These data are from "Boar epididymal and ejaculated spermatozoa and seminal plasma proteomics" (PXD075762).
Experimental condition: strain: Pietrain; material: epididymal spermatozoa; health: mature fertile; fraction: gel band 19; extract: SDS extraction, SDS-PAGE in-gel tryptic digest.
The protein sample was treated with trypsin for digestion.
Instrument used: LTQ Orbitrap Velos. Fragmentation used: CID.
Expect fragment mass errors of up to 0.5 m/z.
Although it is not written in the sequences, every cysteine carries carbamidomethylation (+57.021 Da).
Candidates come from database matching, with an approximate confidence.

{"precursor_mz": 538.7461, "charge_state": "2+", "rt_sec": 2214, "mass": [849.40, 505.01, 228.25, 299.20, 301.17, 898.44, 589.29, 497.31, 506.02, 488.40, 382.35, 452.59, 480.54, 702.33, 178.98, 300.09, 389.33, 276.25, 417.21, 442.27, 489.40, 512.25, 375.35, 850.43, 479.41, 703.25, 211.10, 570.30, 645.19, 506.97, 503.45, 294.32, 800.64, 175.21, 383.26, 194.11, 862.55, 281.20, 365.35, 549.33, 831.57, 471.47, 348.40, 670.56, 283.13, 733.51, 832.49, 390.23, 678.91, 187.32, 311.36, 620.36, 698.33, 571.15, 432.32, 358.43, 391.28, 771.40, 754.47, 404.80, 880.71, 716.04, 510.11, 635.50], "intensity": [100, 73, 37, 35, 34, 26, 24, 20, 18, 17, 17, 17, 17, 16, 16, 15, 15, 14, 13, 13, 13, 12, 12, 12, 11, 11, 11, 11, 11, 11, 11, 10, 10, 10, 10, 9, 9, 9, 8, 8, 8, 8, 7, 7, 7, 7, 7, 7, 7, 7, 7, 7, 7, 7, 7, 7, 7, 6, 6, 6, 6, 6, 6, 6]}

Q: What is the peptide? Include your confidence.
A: VQFLHEGSC - 99%

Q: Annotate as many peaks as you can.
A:
| m/z | ion |
|---|---|
| 178.98 | y1 |
| 211.10 | b2-NH3 |
| 228.25 | b2 |
| 375.35 | b3 |
| 471.47 | b4-NH3 |
| 488.40 | b4 |
| 589.29 | y5 |
| 702.33 | y6 |
| 754.47 | b6 |
| 831.57 | y7-H2O |
| 849.40 | y7 |
| 850.43 | y7 isotope |
| 898.44 | b8 |

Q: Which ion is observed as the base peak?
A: m/z 849.40 represents y7, namely the last 7 residues (FLHEGSC), charge 1+.

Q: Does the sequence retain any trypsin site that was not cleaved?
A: No missed cleavages.

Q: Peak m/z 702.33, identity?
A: The signal at m/z 702.33 corresponds to y6, namely the last 6 residues (LHEGSC), charge 1+.